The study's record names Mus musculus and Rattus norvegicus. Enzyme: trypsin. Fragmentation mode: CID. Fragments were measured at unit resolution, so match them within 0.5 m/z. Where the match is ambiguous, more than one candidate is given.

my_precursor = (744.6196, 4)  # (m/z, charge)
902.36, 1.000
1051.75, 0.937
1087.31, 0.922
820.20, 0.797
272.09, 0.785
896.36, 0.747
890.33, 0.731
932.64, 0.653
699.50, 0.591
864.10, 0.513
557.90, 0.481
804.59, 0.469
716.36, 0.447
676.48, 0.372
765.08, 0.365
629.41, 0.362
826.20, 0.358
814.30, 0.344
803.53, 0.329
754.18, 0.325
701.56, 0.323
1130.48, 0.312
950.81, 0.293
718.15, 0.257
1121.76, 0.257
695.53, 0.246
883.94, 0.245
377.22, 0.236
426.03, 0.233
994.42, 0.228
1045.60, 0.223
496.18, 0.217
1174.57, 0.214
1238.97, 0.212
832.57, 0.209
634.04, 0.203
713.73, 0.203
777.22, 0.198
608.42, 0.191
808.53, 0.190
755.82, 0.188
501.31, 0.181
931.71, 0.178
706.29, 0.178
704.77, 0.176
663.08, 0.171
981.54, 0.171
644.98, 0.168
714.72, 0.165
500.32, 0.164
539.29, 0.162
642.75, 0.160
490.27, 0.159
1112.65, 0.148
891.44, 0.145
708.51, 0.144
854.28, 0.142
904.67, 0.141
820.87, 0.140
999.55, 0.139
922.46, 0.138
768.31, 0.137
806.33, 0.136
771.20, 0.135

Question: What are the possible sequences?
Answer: RLNTASEDNLTSLLKQDSDASSELDPR
Confidence: 0.99

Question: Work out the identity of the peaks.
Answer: y_2 = 272.09, y_4 = 500.32, b_9^2 = 501.31, b_10^2 = 557.90, b_11^2 = 608.42, y_5 = 629.41, b_19^3 = 701.56, b_13^2 = 708.51, y_6 = 716.36, b_21^3 = 754.18, b_14^2 = 765.08, y_7 = 803.53, b_23^3 = 826.20, b_24^3 = 864.10, b_25^3 = 902.36, y_17^2 = 931.71, b_17^2 = 950.81, b_18^2 = 994.42, b_19^2 = 1051.75, b_20^2 = 1087.31, b_21-H2O^2 = 1121.76, b_21^2 = 1130.48, y_11-NH3 or b_22^2 = 1174.57, b_23^2 = 1238.97

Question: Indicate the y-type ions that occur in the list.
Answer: y2, y4, y5, y6, y7 and y17.

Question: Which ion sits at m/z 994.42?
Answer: The ion b_18^2 accounts for m/z 994.42: the first 18 residues (RLNTASEDNLTSLLKQDS), charge 2+.

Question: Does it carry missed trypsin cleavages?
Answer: 2, after R1 and K15.